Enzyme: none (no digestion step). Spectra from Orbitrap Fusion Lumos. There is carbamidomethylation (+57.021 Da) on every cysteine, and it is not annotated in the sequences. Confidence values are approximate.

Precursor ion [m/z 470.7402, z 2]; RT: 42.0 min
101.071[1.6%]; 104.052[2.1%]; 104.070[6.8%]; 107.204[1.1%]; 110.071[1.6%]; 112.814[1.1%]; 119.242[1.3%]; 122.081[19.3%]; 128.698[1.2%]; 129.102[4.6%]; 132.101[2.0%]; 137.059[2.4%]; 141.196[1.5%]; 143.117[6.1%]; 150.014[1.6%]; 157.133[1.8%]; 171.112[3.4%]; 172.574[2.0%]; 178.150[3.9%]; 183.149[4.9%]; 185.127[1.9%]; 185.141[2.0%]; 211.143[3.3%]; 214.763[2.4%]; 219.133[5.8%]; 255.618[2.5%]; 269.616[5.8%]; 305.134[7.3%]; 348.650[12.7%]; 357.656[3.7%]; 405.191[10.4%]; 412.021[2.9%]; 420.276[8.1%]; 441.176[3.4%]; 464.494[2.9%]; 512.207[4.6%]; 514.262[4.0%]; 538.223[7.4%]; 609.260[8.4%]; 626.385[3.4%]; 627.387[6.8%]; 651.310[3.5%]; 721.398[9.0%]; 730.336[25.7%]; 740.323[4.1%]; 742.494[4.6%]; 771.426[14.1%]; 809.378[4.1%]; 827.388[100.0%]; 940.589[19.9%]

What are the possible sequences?
LPTDSHASL
How sure: 99%
Alternatives: none close

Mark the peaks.
827.39: y8; 730.34: y7; 405.19: b8^2; 609.26: internal PTDSHA; 538.22: internal PTDSH; 219.13: y2; 183.15: a2; 809.38: b8; 514.26: y5; 651.31: b6; 211.14: b2; 132.10: y1; 110.07: Imm-H

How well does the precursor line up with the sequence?
The calculated m/z equals 470.7404; accordingly, the error equals -0.3 ppm.